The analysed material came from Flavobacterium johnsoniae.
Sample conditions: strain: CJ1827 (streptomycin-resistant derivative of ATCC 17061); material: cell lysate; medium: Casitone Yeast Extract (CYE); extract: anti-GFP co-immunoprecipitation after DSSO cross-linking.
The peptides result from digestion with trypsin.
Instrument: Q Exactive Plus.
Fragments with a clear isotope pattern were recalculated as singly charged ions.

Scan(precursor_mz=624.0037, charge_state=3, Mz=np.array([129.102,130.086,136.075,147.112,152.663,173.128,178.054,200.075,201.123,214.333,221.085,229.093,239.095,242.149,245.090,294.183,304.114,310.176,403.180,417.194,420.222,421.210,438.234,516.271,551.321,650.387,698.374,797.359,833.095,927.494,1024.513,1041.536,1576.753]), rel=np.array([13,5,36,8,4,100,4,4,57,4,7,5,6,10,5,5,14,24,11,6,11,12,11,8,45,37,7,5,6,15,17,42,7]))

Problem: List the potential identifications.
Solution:
  TVVTSDLINNYVLQYK [0.99]

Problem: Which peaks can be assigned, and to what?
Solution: a2 173.128 | b2 201.123 | y4 551.321 | y8 1041.536 | y5 650.387 | imm(Y) 136.075 | y2 310.176 | y8-NH3 1024.513 | y7 927.494 | internal TSD 304.114 | y1-H2O 129.102 | y3-NH3 421.210 | y3-H2O 420.222 | y3 438.234 | internal VTSD 403.180 | internal LQ 242.149 | y1 147.112 | b7-H2O 698.374 | y1-NH3 130.086 | internal NN 229.093

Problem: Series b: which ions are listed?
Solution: b2.

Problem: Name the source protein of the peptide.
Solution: Peptidoglycan hydrolase (SAMN05444388_11381, A0A1M5UBY8), residues 68 to 83.

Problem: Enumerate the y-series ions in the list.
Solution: y1, y2, y3, y4, y5, y7 and y8.